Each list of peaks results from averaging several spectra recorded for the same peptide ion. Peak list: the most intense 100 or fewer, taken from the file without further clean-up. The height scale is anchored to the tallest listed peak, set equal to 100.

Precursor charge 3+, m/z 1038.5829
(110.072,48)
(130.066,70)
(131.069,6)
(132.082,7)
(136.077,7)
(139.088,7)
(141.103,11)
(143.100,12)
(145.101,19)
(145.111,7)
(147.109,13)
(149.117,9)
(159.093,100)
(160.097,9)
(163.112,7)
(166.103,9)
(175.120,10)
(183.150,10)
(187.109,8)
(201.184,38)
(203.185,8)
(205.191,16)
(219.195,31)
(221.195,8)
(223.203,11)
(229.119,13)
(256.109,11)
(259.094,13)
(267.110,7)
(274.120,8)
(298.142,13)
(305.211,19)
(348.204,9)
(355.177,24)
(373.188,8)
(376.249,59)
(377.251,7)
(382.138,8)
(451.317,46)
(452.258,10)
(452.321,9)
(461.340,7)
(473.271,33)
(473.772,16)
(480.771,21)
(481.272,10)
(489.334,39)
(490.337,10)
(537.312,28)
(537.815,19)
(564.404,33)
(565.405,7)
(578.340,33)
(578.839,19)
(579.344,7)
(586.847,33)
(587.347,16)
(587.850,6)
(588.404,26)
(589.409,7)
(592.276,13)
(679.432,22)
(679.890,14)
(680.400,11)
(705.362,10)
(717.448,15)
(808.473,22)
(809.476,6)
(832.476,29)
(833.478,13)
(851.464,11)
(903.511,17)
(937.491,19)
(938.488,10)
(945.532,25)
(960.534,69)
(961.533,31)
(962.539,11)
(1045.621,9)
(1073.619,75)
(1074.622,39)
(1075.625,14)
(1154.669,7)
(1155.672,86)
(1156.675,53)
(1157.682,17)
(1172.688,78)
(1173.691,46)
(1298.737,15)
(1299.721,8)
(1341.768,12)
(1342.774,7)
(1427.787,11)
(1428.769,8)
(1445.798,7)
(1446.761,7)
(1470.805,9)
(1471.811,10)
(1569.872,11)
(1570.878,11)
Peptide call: (+304.21)-AIVEDAGLVWSVVESVPIHEDIK(+304.21) (0.99)
Molecular formula: C128[13C]14H229N33[15N]2O42
Theoretical neutral mass: 3112.7270 Da
Bonds covered: 19 of 22
Order not fixed by the main ion series: W10-S11, S15-V16, P17-I18
Matched peaks:
110.072  immonium H
159.093  immonium W
160.097  immonium W 13C
187.109  int(SV)
229.119  int(VE)
256.109  int(WS-H2O)
267.110  int(HE)
274.120  int(WS)
305.211  whole tag
348.204  int(PIH)
355.177  int(VWS-H2O)
373.188  int(VWS)
376.249  b1
377.251  b1 13C
382.138  int(HED)
451.317  y1
452.321  y1 13C
461.340  a2
473.271  y5(2+)
473.772  y5(2+) 13C
489.334  b2
490.337  b2 13C
564.404  y2
565.405  y2 13C
578.340  y7(2+)
578.839  y7(2+) 13C
579.344  y7(2+) 13C2
588.404  b3
589.409  b3 13C
592.276  int(PIHED)
679.432  y3
705.362  int(PIHEDI)
717.448  b4
808.473  y4
809.476  y4 13C
832.476  b5
833.478  b5 13C
903.511  b6
945.532  y5
960.534  b7
961.533  b7 13C
962.539  b7 13C2
1045.621  a8
1073.619  b8
1074.622  b8 13C
1075.625  b8 13C2
1154.669  b9-H2O
1155.672  y7
1156.675  y7 13C
1157.682  y7 13C2
1172.688  b9
1173.691  b9 13C
1341.768  y9
1342.774  y9 13C
1427.787  b11-H2O
1428.769  b11-H2O 13C
1445.798  b11
1470.805  y10
1471.811  y10 13C
1569.872  y11
1570.878  y11 13C

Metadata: The sample material stems from Escherichia coli. Fragmentation mode: HCD.